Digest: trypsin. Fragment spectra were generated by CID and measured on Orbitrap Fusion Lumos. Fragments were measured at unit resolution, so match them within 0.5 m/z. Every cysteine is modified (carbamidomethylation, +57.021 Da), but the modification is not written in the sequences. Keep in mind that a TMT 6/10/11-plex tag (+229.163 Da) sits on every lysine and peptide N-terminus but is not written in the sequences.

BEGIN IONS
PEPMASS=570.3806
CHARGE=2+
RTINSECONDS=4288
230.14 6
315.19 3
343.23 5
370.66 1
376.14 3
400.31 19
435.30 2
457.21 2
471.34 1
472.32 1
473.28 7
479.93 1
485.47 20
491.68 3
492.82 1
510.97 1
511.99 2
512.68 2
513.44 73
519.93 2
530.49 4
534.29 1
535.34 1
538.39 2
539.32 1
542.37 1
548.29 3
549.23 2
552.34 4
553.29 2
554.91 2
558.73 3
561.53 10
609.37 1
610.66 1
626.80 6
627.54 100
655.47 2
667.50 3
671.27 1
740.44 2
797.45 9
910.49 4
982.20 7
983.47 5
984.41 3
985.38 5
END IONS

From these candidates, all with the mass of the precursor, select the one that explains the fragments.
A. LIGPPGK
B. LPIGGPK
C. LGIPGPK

Option C.

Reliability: confident, 99%
Fragment ions: 627.54 y4, 513.44 b3, 485.47 a3, 400.31 b2, 561.53 p-18(2+), 797.45 y6, 473.28 y2, 343.23 b1, 530.49 y3, 667.50 b5, 376.14 y1, 315.19 a1, 740.44 y5